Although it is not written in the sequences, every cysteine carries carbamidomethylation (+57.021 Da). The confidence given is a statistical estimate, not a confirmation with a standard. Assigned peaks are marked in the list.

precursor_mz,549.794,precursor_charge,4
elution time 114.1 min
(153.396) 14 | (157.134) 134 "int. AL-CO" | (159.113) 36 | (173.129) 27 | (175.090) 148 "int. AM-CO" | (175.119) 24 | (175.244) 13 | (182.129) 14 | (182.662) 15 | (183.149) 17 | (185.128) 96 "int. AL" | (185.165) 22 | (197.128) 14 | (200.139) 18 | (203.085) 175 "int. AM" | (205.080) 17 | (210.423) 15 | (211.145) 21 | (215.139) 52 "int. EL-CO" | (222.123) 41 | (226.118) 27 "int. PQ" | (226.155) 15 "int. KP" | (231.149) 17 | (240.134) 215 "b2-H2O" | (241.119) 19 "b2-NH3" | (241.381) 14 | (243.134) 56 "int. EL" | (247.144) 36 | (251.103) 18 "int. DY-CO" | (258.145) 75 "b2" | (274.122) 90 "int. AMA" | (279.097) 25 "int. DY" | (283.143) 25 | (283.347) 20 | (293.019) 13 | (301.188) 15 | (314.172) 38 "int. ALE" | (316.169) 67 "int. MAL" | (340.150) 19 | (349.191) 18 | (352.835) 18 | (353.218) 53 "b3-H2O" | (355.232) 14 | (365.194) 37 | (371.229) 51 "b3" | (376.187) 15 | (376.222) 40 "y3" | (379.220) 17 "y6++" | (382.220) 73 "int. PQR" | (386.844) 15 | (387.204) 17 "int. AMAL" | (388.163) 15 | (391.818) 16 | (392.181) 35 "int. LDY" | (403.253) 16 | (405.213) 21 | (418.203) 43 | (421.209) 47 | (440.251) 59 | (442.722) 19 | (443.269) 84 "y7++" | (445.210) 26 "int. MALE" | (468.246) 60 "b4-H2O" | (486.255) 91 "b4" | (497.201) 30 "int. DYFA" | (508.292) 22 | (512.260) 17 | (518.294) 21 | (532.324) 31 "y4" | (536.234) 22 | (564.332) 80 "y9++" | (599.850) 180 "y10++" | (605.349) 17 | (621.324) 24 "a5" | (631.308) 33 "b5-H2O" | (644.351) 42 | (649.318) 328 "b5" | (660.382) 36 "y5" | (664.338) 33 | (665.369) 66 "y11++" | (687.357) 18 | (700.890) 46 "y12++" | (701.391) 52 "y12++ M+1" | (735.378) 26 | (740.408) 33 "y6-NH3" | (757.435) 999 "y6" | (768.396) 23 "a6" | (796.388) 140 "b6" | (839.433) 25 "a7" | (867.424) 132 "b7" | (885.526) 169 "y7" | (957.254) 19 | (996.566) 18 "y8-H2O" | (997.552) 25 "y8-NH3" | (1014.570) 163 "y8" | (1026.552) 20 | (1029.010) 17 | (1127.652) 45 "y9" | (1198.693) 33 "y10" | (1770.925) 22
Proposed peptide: KELDYFAMALEKPQRPFL (very high)
Elemental formula: C103H158N24O27S
Calculated mass: 2195.1449 Da
Share of listed intensity explained: 80%
Bonds covered: 14 of 17
Taxon: Dicentrarchus labrax

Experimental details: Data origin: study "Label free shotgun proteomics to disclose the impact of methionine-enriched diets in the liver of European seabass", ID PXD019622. Source organism: Dicentrarchus labrax. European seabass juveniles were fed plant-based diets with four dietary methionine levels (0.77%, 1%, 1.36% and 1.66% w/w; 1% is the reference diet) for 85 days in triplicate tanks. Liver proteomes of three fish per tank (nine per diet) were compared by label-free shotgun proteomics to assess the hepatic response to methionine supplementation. The sample: material: liver; time: 85 days of feeding. Enzyme: trypsin. Measurements were performed with Q Exactive as the instrument.